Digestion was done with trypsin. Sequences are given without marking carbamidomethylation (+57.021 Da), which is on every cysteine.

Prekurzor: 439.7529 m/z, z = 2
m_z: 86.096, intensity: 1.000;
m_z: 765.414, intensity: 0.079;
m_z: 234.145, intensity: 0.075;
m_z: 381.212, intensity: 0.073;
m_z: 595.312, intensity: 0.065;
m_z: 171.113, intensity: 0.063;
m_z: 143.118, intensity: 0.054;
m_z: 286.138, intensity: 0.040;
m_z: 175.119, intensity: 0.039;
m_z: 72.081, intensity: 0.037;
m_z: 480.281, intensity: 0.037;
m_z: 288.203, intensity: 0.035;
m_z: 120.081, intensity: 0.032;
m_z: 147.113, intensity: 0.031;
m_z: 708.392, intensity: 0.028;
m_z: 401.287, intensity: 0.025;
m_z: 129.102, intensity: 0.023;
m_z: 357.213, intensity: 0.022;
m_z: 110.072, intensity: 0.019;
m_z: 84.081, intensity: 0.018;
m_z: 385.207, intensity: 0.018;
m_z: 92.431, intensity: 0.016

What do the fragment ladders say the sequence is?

With a charge of 2+, the precursor at m/z 439.7529 amounts to 877.491 Da as a neutral molecule.

y fragments, read from the C-terminus, starting with one water and one proton (19.018):
y1 147.113: +128.095 = K
y2 234.145: +87.032 = S
y3 381.212: +147.067 = F
y4 480.281: +99.069 = V
y5 595.312: +115.031 = D
y6 708.392: +113.080 = L/I
y7 765.414: +57.022 = G
From the final y ion to the whole peptide (MH+): 113.08 = L/I

The assignment is LGIDVFSK, and calculation gives its mass as 877.491 Da. The ladders do not distinguish L from I.

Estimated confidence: 99%
Explained peaks:
m/z 147.113: y_1
m/z 234.145: y_2
m/z 381.212: y_3
m/z 480.281: y_4
m/z 595.312: y_5
m/z 708.392: y_6
m/z 765.414: y_7
m/z 171.113: b_2
m/z 129.102: y_1-H2O
m/z 143.118: a_2
m/z 286.138: internal-GID
m/z 385.207: internal-GIDV
m/z 72.081: Imm-V
m/z 84.081: Imm-K-NH3
m/z 86.096: Imm-L/I
m/z 120.081: Imm-F